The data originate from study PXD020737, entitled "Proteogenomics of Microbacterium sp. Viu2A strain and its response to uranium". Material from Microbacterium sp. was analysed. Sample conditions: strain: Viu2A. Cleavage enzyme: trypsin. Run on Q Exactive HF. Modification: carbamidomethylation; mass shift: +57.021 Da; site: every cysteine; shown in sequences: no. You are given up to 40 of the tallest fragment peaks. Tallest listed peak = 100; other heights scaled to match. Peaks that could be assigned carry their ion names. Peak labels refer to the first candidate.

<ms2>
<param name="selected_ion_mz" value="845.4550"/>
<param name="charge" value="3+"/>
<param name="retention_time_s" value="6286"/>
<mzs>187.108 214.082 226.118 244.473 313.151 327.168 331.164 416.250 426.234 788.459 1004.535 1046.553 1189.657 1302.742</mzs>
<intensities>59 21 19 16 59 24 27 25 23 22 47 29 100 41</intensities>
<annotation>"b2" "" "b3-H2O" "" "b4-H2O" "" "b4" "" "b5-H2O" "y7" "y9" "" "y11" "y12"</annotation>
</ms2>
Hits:
1) VSGSIVFDGQELLGKTDAQLSTIR [very likely, 90%]
Chemical formula: C110H184N30O38; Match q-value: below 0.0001; Neutral mass: 2533.343 Da; Order not shown by the fragments: V1-S2, G3-S4, I5-L12, G14-K15, T16-D17, A18-R24